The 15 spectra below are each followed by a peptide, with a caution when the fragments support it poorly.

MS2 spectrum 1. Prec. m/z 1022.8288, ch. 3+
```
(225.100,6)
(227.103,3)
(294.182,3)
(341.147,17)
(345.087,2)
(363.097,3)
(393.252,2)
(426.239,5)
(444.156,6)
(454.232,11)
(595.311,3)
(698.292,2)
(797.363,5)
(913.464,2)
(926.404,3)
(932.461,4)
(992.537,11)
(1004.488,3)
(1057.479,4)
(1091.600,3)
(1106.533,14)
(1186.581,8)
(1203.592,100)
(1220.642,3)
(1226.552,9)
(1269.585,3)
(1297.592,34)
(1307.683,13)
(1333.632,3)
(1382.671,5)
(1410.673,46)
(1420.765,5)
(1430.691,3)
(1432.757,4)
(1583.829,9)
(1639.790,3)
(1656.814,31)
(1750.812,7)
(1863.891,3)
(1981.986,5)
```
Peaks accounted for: [(1106.533, "y10"), (1203.592, "y11 +P"), (1656.814, "y15"), (225.100, "b2 +SH"), (698.292, "b6"), (797.363, "b7 +V"), (926.404, "b8 +E"), (1226.552, "b10 +K[Carbamidomethyl]D"), (1297.592, "b11 +A"), (1410.673, "b12 +I"), (1750.812, "b15 +PEN"), (1863.891, "b16 +L"), (932.461, "b16++"), (1186.581, "y11-NH3"), (1639.790, "y15-NH3"), (1269.585, "a11"), (1382.671, "a12"), (227.103, "PE internal"), (341.147, "PEN internal"), (454.232, "IPEN internal"), (595.311, "PPLTAD internal")]
Top hit: SHC[Carbamidomethyl]IAEVEK[Carbamidomethyl]DAIPENLPPLTADFAEDK
Confidence: 0.30
Next best: SHC[Carbamidomethyl]IAEVEKD[Carbamidomethyl]AIPENLPPLTADFAEDK - 0.10

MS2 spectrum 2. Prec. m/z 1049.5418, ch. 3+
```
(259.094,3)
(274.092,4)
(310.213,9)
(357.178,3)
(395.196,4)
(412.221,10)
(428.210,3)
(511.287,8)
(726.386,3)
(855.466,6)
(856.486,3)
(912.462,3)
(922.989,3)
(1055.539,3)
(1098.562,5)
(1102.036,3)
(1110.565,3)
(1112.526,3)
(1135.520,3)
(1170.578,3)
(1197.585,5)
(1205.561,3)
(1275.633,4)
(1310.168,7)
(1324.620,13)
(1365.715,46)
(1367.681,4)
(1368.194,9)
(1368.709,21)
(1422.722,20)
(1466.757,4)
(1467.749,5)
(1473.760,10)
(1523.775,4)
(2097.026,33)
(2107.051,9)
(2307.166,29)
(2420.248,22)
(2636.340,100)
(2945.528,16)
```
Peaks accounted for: [(855.466, "y7"), (1098.562, "y9 +AD[Carbamidomethyl]"), (1422.722, "y13"), (1523.775, "y14 +T"), (922.989, "y17++ +IAH"), (2107.051, "y19 +FD"), (1110.565, "y20++ +L"), (2307.166, "y21 +S"), (2420.248, "y22 +L"), (2636.340, "y24 +SE"), (1368.194, "y25++ +V"), (2945.528, "y27 +PL"), (412.221, "b4"), (511.287, "b5 +V"), (1310.168, "y24-NH3++"), (395.196, "b4-NH3"), (310.213, "PLV internal"), (357.178, "AD[Carbamidomethyl]L internal"), (428.210, "AAD[Carbamidomethyl]L internal")]
Top hit: NSPLVSELSLFDIAHTPGVAAD[Carbamidomethyl]LSHIETR
Confidence: 0.30
Next best: NSPLVSELSLFDIAH[Carbamidomethyl]TPGVAADLSHIETR - 0.05

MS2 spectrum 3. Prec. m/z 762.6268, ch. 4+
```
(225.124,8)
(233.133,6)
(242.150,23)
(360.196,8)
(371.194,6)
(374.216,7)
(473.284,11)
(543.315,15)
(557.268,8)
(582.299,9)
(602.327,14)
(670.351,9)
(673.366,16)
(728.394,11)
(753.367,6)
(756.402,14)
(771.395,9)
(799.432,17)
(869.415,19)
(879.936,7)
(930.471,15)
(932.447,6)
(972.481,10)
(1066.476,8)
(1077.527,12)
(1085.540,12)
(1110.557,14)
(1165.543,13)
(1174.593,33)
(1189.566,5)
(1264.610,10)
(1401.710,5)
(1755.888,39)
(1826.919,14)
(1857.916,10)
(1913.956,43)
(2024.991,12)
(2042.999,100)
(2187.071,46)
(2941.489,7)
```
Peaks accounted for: [(374.216, "y3 +AQR"), (473.284, "y4 +V"), (602.327, "y5 +E"), (673.366, "y6 +A"), (1189.566, "y21++"), (869.415, "y23+++ +DL"), (557.268, "b5"), (670.351, "b6 +L"), (771.395, "b7 +T"), (1401.710, "b13"), (879.936, "b16++ +HGY"), (1857.916, "b17 +V"), (756.402, "y7-H2O"), (972.481, "y17-NH3++"), (371.194, "AEVA internal")]
Top hit: RAVDDLTQSTNSIHGYVLDM[Carbamidomethyl]TAEVAQR
Confidence: 0.35

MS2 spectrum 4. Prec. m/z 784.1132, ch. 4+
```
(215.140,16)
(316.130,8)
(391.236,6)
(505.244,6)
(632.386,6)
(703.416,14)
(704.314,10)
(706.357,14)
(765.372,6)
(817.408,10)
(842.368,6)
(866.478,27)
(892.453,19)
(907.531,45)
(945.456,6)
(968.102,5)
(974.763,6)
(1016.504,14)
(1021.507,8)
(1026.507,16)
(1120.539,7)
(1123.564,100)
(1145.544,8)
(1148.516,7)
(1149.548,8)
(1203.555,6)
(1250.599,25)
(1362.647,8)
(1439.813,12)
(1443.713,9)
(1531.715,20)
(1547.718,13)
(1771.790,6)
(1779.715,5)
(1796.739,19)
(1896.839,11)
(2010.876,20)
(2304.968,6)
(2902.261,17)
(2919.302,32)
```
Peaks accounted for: [(632.386, "y6"), (703.416, "y7 +A"), (866.478, "y8 +Y"), (1026.507, "y9 +C[Carbamidomethyl]"), (1123.564, "y10 +P"), (1771.790, "y15"), (2919.302, "y26"), (215.140, "b2 +TL"), (1362.647, "b13"), (1896.839, "b17"), (2010.876, "b18 +N"), (505.244, "y9-NH3++"), (2902.261, "y26-NH3")]
Top hit: TLSAGSHAEHEGK[Carbamidomethyl]PYC[Carbamidomethyl]NNPC[Carbamidomethyl]YAALFGPK
Confidence: 0.15
Next best: TLSAGSHAEH[Carbamidomethyl]EGKPYC[Carbamidomethyl]NNPC[Carbamidomethyl]YAALFGPK - 0.10; TLSAGSH[Carbamidomethyl]AEHEGKPYC[Carbamidomethyl]NNPC[Carbamidomethyl]YAALFGPK - 0.10

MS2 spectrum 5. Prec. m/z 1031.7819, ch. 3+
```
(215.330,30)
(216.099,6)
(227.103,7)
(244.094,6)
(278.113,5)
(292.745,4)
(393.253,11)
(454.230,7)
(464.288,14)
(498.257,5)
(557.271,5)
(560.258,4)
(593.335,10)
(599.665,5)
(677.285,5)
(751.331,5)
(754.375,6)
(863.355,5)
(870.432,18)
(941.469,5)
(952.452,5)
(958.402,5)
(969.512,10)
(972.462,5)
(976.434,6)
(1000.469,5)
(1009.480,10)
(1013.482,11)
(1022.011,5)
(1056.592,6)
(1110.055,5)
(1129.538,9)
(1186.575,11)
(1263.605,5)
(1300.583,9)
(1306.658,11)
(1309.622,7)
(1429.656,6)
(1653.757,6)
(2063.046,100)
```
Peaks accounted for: [(393.253, "y3 +FVK"), (464.288, "y4 +A"), (593.335, "y5 +E"), (870.432, "y7 +NY"), (969.512, "y8 +V"), (1129.538, "y9 +C[Carbamidomethyl]"), (1186.575, "y10 +G"), (1300.583, "y11 +N"), (1429.656, "y12 +E"), (677.285, "b6"), (863.355, "b8 +DA"), (976.434, "b9 +L")]
Top hit: M[Oxidation]SEAEIDALMQGQEDENGC[Carbamidomethyl]VNYEAFVK
Confidence: 0.90

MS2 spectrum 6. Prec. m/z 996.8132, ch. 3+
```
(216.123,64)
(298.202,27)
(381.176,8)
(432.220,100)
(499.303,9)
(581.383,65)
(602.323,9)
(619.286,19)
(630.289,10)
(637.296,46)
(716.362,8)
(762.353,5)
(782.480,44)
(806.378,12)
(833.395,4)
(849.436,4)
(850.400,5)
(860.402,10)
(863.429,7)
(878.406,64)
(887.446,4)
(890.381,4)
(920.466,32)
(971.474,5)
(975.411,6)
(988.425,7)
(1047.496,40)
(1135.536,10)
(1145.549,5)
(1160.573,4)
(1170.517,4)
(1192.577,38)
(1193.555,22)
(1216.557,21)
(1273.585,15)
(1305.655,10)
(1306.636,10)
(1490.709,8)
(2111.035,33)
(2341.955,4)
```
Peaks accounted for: [(432.220, "y4"), (602.323, "y6 +GL"), (716.362, "y7 +N"), (863.429, "y8 +F"), (920.466, "y9 +G"), (1135.536, "y11 +SQ"), (1192.577, "y12 +G"), (1305.655, "y13 +L"), (1490.709, "y15 +GQ"), (2111.035, "y22"), (637.296, "b8"), (878.406, "b11 +P[Oxidation]GA"), (1216.557, "b15"), (1273.585, "b16 +G"), (849.436, "y17-H2O++"), (1047.496, "y22-NH3++"), (619.286, "b8-H2O"), (860.402, "b11-H2O"), (850.400, "a11"), (381.176, "PPGE internal")]
Top hit: GPPGEAGAP[Oxidation]GAP[Oxidation]GPAGPQGQLGSQGFNGLP[Oxidation]GSR
Confidence: 0.35

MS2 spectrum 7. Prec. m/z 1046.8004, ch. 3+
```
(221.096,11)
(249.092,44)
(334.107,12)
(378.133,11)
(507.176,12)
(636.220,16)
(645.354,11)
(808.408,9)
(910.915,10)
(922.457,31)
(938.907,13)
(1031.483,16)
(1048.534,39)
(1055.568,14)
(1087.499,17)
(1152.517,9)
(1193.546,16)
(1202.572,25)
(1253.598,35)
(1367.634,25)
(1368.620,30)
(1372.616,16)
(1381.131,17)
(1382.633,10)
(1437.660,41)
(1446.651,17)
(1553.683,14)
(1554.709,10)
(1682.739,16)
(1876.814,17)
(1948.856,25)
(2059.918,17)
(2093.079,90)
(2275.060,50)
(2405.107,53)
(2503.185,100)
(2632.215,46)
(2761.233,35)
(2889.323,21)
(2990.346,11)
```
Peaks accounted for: [(645.354, "y5"), (808.408, "y6 +Y"), (922.457, "y7 +N"), (1367.634, "y11"), (1553.683, "y13 +DA"), (1682.739, "y14 +E"), (1876.814, "y16 +GH"), (938.907, "y16++"), (1087.499, "y19++ +LLA"), (2275.060, "y20 +T"), (1202.572, "y21++ +E"), (2503.185, "y22 +V"), (2632.215, "y23 +E"), (2761.233, "y24 +E"), (1381.131, "y24++"), (249.092, "b2 +M[Oxidation]T"), (378.133, "b3 +E"), (507.176, "b4 +E"), (636.220, "b5 +E"), (1193.546, "y21-H2O++"), (1372.616, "y24-NH3++"), (221.096, "a2")]
Top hit: M[Oxidation]TEEEVETLLAGHEDAN[Deamidated]GC[Carbamidomethyl]INYEELVR
Confidence: 0.25
Next best: M[Oxidation]TEEEVETLLAGHEDANGC[Carbamidomethyl]IN[Deamidated]YEELVR - 0.05

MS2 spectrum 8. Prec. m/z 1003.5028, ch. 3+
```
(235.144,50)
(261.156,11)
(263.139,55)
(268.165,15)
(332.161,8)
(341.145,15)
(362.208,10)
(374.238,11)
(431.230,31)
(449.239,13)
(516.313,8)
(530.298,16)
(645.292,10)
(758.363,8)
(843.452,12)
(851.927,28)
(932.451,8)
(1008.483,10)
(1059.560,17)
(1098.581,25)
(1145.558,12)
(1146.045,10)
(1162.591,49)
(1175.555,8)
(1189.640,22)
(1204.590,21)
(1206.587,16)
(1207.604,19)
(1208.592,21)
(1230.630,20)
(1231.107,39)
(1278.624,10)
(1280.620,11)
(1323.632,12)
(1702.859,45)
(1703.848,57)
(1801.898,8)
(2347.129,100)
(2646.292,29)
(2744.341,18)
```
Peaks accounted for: [(261.156, "y3 +GGK"), (374.238, "y4 +L"), (516.313, "y6 +AA"), (1162.591, "y11"), (1702.859, "y16"), (851.927, "y16++"), (1801.898, "y17 +V"), (1146.045, "y22++"), (1231.107, "y24++ +LG"), (1280.620, "y25++ +V"), (263.139, "b2 +YV"), (362.208, "b3 +V"), (449.239, "b4 +S"), (1207.604, "b12"), (1145.558, "y11-NH3"), (431.230, "b4-H2O"), (530.298, "b5-H2O"), (235.144, "a2")]
Top hit: YVVSVLGGQ[Deamidated]STDVPEGKEPESFWAALGGK
Confidence: 0.65
Next best: YVVSVLGGQSTDVPEGKEPESFWAALGGK as its M+1 isotope - 0.15

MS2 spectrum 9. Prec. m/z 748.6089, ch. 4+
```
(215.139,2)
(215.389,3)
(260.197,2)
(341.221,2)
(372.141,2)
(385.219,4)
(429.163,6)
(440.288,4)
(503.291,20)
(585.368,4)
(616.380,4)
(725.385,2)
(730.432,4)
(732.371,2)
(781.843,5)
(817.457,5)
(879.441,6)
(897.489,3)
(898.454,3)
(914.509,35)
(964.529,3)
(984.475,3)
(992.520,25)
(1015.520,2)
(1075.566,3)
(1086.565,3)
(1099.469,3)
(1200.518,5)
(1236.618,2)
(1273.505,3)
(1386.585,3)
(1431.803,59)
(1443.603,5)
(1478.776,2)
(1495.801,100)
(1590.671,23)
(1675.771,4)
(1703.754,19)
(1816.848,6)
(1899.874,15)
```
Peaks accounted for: [(503.291, "y5"), (616.380, "y6 +L"), (730.432, "y7 +N"), (817.457, "y8 +S"), (914.509, "y9 +P"), (372.141, "b3 +HN[Ammonia-loss]H"), (429.163, "b4 +G"), (1273.505, "b10"), (1386.585, "b11 +L"), (1443.603, "b12 +G"), (1590.671, "b13 +F"), (1703.754, "b14 +I"), (1816.848, "b15 +L"), (897.489, "y9-NH3"), (1899.874, "b16-H2O"), (1675.771, "a14")]
Top hit: HN[Ammonia-loss]HGFMWNEHLGFILTC[Carbamidomethyl]PSNLGTGLR
Confidence: 0.70

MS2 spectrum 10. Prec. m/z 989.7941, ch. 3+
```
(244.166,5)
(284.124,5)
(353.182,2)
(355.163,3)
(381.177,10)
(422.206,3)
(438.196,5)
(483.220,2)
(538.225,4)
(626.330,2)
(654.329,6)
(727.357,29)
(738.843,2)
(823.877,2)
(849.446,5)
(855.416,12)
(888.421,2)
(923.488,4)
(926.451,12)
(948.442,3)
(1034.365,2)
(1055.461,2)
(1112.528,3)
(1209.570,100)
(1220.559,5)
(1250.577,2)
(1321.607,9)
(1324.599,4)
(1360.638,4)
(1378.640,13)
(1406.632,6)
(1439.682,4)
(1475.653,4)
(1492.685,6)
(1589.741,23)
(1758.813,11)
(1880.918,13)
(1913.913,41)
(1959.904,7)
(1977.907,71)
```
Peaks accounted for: no ion series assigned
Top hit: not identified

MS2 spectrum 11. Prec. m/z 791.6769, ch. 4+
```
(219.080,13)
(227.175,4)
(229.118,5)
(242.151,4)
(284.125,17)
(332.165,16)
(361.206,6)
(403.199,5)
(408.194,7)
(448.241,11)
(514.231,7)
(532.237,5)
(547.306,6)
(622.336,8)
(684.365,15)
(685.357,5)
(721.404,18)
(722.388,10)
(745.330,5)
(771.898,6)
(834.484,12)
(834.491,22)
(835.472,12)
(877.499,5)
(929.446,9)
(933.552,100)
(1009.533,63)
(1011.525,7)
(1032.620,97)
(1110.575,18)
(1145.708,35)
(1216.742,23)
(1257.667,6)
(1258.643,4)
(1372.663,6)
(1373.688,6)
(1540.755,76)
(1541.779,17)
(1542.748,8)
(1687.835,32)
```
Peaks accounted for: [(361.206, "y3 +VDK"), (448.241, "y4 +S"), (547.306, "y5 +V"), (684.365, "y6 +H"), (1009.533, "y9 +PEV"), (1110.575, "y10 +T"), (1257.667, "y11 +F"), (1372.663, "y12 +D"), (1540.755, "y14 +PA"), (1687.835, "y15 +F"), (227.175, "b2 +IL"), (622.336, "b5 +SH[Carbamidomethyl]N"), (721.404, "b6 +V"), (834.484, "b7 +I"), (933.552, "b8 +V"), (1032.620, "b9 +V"), (1145.708, "b10 +I"), (1216.742, "b11 +A"), (219.080, "AM[Oxidation] internal"), (229.118, "EV internal"), (284.125, "PAD internal"), (332.165, "IAM[Oxidation] internal"), (408.194, "M[Oxidation]LF internal"), (532.237, "PADFT internal")]
Top hit: ILSH[Carbamidomethyl]NVIVVIAM[Oxidation]LFPADFTPEVHVSVDK
Confidence: 0.65
Next best: [Carbamidomethyl]-ILSHNVIVVIAM[Oxidation]LFPADFTPEVHVSVDK - 0.05

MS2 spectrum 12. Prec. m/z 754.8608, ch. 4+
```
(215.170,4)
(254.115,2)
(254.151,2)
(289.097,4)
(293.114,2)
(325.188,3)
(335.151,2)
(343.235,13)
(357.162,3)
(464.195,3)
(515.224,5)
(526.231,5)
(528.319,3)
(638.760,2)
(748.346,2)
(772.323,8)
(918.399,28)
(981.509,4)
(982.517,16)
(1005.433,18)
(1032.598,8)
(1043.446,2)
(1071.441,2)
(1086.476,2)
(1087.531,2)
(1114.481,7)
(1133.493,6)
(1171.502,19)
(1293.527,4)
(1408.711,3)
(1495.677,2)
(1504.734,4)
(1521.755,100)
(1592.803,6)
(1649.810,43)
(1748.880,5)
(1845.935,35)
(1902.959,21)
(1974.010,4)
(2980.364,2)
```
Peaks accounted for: [(1408.711, "y15"), (1521.755, "y16 +P[Oxidation]"), (1592.803, "y17 +A"), (1649.810, "y18 +G"), (1748.880, "y19 +V"), (1845.935, "y20 +P"), (1902.959, "y21 +G"), (1974.010, "y22 +A"), (515.224, "b5"), (772.323, "b8 +P[Oxidation]GS"), (1043.446, "b11 +P[Oxidation]GT"), (1114.481, "b12 +A"), (1171.502, "b13 +G"), (1495.677, "b17"), (748.346, "b17++"), (1504.734, "y16-NH3"), (254.151, "GPV internal"), (325.188, "AGPV internal")]
Top hit: GDRGEP[Oxidation]GSP[Oxidation]GTAGPVGAP[Oxidation]GPNGPSGAVGRP[Oxidation]GNR
Confidence: 0.35

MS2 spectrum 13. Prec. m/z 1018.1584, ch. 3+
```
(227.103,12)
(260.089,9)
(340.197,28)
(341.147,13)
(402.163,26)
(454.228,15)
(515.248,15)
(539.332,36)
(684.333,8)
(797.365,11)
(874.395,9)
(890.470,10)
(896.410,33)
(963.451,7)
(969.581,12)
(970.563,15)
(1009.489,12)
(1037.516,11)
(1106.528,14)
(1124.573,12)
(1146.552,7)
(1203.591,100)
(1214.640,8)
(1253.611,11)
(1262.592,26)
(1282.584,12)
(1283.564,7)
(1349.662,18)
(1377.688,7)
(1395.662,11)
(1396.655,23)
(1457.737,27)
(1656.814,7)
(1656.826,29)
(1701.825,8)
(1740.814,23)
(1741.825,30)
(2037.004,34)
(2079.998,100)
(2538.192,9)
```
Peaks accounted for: [(539.332, "y5"), (890.470, "y8 +STY"), (1124.573, "y10 +SF"), (1253.611, "y11 +E"), (1740.814, "y15"), (963.451, "y16++ +K[Carbamidomethyl]"), (2079.998, "y18 +PG"), (2538.192, "y22"), (260.089, "b3 +SGD"), (402.163, "b5 +AA"), (515.248, "b6 +I"), (874.395, "b9 +VEM"), (1146.552, "y20-H2O++"), (340.197, "PGK[Carbamidomethyl] internal"), (1741.825, "y15 M+1")]
Top hit: SGDAAIVEMVPGK[Carbamidomethyl]PMC[Carbamidomethyl]VESFSTYPPLGR
Confidence: 0.35

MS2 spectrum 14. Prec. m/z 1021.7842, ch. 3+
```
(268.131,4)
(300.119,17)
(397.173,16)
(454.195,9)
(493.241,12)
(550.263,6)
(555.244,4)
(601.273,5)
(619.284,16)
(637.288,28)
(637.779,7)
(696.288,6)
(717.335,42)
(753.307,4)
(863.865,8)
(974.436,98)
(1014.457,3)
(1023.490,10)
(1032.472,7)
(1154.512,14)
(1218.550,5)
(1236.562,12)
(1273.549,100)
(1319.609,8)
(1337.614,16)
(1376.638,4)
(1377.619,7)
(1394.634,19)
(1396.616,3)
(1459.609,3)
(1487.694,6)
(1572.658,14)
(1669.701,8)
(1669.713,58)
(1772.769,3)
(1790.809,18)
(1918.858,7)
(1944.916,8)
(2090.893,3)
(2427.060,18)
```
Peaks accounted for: [(717.335, "y7"), (974.436, "y10 +P[Oxidation]GS"), (1273.549, "y13 +P[Oxidation]GE"), (1459.609, "y15 +GE"), (1572.658, "y16 +P[Oxidation]"), (1669.713, "y17 +P"), (863.865, "y18++ +G"), (2427.060, "y25"), (268.131, "b3 +GPP[Oxidation]"), (493.241, "b6 +GPA"), (550.263, "b7 +G"), (637.288, "b8 +S"), (1032.472, "b12"), (1236.562, "b14 +GF"), (1337.614, "b15 +T"), (1394.634, "b16 +G"), (1790.809, "b20"), (619.284, "b8-H2O"), (1014.457, "b12-H2O"), (1218.550, "b14-H2O"), (1319.609, "b15-H2O"), (1376.638, "b16-H2O"), (1377.619, "b16-NH3"), (1772.769, "b20-H2O"), (300.119, "P[Oxidation]GE internal"), (397.173, "PP[Oxidation]GE internal")]
Top hit: GPP[Oxidation]GPAGSPGP[Oxidation]QGFTGPP[Oxidation]GEP[Oxidation]GEP[Oxidation]GSP[Oxidation]GPMGSR
Confidence: 0.20
Next best: GP[Oxidation]PGPAGSP[Oxidation]GPQGFTGPP[Oxidation]GEP[Oxidation]GEP[Oxidation]GSP[Oxidation]GPMGSR - 0.20

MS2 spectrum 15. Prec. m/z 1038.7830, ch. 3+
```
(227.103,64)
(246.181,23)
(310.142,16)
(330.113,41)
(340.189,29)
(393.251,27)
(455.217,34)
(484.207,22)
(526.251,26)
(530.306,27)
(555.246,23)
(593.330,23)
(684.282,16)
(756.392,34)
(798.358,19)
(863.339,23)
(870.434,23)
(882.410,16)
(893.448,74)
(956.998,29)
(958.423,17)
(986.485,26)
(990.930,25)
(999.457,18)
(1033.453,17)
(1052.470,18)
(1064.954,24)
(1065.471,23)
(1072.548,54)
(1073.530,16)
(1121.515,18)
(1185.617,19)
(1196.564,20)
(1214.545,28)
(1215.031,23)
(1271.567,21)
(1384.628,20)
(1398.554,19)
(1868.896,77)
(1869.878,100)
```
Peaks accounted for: [(246.181, "y2 +VK"), (393.251, "y3 +F"), (593.330, "y5 +EA"), (756.392, "y6 +Y"), (893.448, "y7 +H"), (1196.564, "y10 +GM[Oxidation]V"), (1064.954, "y18++"), (1121.515, "y19++ +L"), (1214.545, "y21++ +DA"), (990.930, "y17-NH3++"), (330.113, "b3-H2O"), (340.189, "PEI internal"), (455.217, "PEID internal"), (526.251, "PEIDA internal")]
Top hit: MSEPEIDALMQGQEDEN[Deamidated]GM[Oxidation]VHYEAFVK
Confidence: 0.75
Next best: MSEPEIDALMQ[Deamidated]GQEDENGM[Oxidation]VHYEAFVK - 0.05; MSEPEIDALMQGQ[Deamidated]EDENGM[Oxidation]VHYEAFVK - 0.05

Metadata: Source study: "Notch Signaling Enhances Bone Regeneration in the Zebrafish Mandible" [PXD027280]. The sample was sourced from Danio rerio. Protein cleavage by trypsin. Instrument | Q Exactive HF. The software merged each recognised isotope cluster into one peak at charge 1.